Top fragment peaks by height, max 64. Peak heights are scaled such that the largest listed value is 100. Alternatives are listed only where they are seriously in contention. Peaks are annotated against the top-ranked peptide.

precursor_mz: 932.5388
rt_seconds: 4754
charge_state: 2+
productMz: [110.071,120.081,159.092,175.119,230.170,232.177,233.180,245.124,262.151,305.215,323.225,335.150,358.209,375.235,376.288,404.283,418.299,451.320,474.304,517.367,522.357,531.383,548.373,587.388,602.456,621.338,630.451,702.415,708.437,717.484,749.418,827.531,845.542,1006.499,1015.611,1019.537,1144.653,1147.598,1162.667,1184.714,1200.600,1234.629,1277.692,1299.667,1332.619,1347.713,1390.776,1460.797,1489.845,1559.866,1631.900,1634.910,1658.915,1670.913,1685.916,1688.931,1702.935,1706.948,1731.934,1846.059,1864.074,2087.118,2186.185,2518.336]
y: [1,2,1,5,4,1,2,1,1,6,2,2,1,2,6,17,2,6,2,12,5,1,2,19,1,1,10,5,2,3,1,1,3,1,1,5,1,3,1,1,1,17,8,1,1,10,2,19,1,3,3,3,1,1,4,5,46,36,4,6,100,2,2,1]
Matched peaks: y1 +R 175.119, y2 +S 262.151, y3 +L 375.235, y4 +V 474.304, y5 +I 587.388, y6 +D 702.415, y9 +STE 1019.537, y10 +Q 1147.598, y11 +S 1234.629, y12 +I 1347.713, y13 +L 1460.797, b1 +(tmtpro)-V 404.283, b2 +L 517.367, b3 +I 630.451, b4 +S 717.484, b5 +Q 845.542, b8 +STE 1162.667, b9 +D 1277.692, b10 +I 1390.776, b11 +V 1489.845, y2-NH3 245.124, y3-NH3 358.209, b5-H2O 827.531, b7-H2O 1015.611, b8-H2O 1144.653, a1 376.288, a3 602.456, precursor 1864.074, whole tag 305.215
Call: (tmtpro)-VLISQSTEDIVLSR [99%]
Modified residues: a TMTpro tag on the N-terminus | Elemental formula: C75[13C]7H143N19[15N]2O27 | Monoisotopic mass: 1863.0638 Da | Share of listed intensity explained: 63% | Bonds covered: 11 of 13 | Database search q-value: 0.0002 | From protein: Huntingtin (Htt, P51111) | Location: 1653-1666 | Protein's organism: Rattus norvegicus | Precursor neutral mass: 1863.063 Da | Order not fixed by the main ion series: S6-E8

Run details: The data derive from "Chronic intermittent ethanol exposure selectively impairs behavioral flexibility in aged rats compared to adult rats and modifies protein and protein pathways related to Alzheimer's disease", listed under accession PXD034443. The sample was taken from Rattus norvegicus. The protease here was trypsin. The measurements were made on Q Exactive HF.